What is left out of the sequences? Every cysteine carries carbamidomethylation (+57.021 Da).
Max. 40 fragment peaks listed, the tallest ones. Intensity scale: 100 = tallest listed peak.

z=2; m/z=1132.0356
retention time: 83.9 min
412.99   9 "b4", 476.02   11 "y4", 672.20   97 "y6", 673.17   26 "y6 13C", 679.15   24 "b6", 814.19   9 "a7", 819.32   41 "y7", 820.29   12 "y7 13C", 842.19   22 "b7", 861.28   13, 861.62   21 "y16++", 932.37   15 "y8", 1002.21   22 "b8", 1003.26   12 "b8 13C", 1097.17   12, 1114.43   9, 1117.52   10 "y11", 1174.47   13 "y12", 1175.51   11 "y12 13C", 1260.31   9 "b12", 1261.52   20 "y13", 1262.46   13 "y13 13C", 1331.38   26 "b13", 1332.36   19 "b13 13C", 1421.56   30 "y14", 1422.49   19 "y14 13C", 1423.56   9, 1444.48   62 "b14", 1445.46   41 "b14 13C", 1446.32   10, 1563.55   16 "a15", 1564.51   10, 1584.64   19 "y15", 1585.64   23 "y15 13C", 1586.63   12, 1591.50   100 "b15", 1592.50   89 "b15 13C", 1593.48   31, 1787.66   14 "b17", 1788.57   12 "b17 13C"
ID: [-17.0265]-QITSEHYCSGGGALFPVTDLK (confidence 99%)
Mods: cyclisation to pyroglutamate on the N-terminus
Calculated mass: 2262.0627 Da
Precursor mass error: -2.7 ppm
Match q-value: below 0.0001
From protein: Iminophenyl-pyruvate dimer synthase domain-containing protein (ELH90_36060, A0A7M3DJG2)
Residues whose order the peaks leave open: Q1-S4, P16-V17, T18-K21

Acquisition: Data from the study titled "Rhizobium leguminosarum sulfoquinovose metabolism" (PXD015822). Sample origin: Rhizobium cf. leguminosarum. The sample: material: whole cell lysate; treatment: sulfoquinovose. Digestion enzyme: trypsin. Data were collected with CID fragmentation on LTQ Orbitrap Elite. Low-resolution MS/MS; allow 0.5 m/z on fragment masses.